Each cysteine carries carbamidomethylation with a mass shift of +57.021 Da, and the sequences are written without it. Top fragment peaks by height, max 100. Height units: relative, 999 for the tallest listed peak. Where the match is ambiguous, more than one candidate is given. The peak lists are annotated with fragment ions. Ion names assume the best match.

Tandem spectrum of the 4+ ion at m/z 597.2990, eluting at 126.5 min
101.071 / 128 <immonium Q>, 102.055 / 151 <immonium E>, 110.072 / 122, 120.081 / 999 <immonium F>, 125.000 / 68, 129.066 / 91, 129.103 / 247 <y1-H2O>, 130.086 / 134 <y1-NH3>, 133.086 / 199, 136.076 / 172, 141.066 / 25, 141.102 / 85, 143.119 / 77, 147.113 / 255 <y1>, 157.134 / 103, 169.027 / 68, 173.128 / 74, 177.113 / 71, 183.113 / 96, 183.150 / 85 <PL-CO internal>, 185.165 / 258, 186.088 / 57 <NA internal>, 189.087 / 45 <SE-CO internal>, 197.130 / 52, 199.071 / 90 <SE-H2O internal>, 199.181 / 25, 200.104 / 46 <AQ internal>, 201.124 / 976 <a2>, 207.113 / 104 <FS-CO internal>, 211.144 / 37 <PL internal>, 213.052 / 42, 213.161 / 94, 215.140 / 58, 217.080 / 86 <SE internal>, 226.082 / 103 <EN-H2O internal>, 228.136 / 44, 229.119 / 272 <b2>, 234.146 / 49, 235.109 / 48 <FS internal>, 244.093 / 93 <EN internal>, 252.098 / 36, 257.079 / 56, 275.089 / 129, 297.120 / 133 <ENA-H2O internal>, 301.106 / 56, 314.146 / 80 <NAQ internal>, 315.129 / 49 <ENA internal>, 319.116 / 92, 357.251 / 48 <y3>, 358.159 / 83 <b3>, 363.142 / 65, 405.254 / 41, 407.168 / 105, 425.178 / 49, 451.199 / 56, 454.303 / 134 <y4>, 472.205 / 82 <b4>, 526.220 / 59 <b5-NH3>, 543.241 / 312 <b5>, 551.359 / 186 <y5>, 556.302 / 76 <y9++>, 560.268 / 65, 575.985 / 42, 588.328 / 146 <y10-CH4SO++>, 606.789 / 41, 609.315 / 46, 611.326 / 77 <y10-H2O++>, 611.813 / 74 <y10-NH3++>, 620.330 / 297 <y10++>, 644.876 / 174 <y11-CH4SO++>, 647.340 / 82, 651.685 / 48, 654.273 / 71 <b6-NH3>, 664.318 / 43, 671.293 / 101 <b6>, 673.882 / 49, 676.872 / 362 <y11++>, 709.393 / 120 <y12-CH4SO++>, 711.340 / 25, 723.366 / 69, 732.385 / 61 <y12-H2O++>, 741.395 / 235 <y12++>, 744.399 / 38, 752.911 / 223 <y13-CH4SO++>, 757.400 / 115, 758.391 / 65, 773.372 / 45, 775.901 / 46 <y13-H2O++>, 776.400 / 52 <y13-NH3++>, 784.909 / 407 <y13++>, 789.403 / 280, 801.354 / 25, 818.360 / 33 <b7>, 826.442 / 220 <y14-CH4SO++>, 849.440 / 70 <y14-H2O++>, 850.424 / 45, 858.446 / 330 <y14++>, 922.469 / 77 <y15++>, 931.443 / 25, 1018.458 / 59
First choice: DLENAQFSEIQM(ox)ERQPPPLK
ID confidence: 0.99
Chemical formula: C103H164N28O35S
Calculated monoisotopic mass: 2385.1635 Da
Explained intensity: 69%
Source protein: Thiol S-methyltransferase TMT1B (TMT1B, Q6UX53)
Residues the ladder does not order: D1-L2, M12-Q15, P18-L19

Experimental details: organism=Homo sapiens. Sample details: method: Q Exactive, LC-MS/MS. The sample was digested using trypsin. Precursor fragmentation: HCD.